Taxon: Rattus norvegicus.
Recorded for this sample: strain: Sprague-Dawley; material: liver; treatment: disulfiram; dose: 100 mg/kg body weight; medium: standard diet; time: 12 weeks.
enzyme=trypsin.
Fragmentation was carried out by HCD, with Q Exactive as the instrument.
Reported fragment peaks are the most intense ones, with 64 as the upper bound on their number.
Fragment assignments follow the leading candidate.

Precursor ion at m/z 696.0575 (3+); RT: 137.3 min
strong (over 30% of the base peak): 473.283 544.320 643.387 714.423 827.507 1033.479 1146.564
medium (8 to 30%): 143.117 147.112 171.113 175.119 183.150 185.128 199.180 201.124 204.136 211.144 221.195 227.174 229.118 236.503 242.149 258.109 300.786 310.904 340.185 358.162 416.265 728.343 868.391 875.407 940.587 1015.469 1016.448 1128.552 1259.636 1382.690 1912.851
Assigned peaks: internal-AV-CO at 143.117, internal-AV at 171.113, y1 at 175.119, internal-AI at 185.128, internal-II-CO at 199.180, a2 at 201.124, internal-II at 227.174, b2 at 229.118, internal-LQ at 242.149, internal-QE at 258.109, b3 at 358.162, y3 at 416.265, y4 at 473.283, y5 at 544.320, y6 at 643.387, y7 at 714.423, b6 at 728.343, y8 at 827.507, b7 at 875.407, y9 at 940.587, b9-H2O at 1015.469, b9-NH3 at 1016.448, b9 at 1033.479, b10-H2O at 1128.552, b10 at 1146.564, b11 at 1259.636
Proposed peptides:
- LDELQEFSAIILAVAGLQR: high, 90%
Mods: none
Formula: C94H156N24O29
Precursor error: +1.8 ppm
Matched intensity: 84%
Cleavages seen: 13 of 18
Precursor neutral mass: 2085.151 Da
Order taken from the database: L1-D2, L4-E6, S8-A9, L17-Q18